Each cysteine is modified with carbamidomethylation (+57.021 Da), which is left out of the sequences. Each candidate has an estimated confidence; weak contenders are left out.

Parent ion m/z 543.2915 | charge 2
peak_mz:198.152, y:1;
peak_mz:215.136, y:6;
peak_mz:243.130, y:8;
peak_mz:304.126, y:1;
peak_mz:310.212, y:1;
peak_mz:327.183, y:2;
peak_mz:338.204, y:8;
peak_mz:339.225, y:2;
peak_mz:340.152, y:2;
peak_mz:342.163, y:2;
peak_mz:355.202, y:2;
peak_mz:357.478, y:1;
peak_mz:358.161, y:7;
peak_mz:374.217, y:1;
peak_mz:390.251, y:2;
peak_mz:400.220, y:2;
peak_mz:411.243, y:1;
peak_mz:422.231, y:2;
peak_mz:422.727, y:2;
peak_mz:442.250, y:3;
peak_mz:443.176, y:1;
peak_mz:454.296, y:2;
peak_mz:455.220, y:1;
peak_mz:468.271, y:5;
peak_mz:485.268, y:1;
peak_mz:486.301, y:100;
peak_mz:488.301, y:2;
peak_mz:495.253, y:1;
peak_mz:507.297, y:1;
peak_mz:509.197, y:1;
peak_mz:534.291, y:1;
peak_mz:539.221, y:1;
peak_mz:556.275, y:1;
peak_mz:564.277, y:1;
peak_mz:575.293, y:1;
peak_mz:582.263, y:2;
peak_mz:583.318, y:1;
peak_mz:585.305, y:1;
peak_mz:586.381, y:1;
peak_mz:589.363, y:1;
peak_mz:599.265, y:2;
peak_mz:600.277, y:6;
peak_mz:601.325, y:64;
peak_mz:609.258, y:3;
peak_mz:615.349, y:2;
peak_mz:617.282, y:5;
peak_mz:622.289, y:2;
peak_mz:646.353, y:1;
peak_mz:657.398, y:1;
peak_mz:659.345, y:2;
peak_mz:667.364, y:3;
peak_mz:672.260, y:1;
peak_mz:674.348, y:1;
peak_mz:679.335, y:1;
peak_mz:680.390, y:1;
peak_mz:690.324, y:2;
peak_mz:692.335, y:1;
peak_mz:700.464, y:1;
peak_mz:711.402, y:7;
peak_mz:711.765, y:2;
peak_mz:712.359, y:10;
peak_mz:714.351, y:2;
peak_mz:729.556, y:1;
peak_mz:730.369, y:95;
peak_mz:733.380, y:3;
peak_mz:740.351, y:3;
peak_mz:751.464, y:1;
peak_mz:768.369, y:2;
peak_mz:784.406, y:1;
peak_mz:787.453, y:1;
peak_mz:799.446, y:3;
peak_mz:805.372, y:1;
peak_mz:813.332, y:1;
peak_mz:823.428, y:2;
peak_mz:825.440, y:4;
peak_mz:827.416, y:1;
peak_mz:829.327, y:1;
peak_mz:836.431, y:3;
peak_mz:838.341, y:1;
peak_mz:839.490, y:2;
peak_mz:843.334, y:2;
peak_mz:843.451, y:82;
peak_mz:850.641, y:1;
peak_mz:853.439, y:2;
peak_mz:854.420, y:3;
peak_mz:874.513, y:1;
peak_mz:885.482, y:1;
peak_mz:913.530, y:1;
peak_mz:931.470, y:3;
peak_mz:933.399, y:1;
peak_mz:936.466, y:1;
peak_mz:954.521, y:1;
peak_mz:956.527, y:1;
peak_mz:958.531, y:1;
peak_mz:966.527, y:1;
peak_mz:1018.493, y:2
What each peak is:
ion	m/z
a2	215.136
b2	243.130
b3-H2O	338.204
internal-LED	358.161
y7²⁺	422.231
internal-EDPT	443.176
b4	485.268
y4	486.301
precursor-H2O²⁺	534.291
b5-H2O	582.263
y5-H2O	583.318
b5	600.277
y5	601.325
b6-H2O	679.335
y6-H2O	712.359
y6	730.369
y7-H2O	825.440
y7	843.451
b8-H2O	936.466
y8	956.527
Proposed peptides: {"ELLEDPTRL": "secure, 98%"}
Modifications: none | Calculated mass: 1084.5764 Da | Mass error: -7.4 ppm | Intensity explained: 75% | Bonds covered: 5 of 8 | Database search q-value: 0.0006 | Precursor neutral mass: 1084.568 Da | Termini: one end was not made by the enzyme

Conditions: The protease used was trypsin. Which instrument? timsTOF Pro.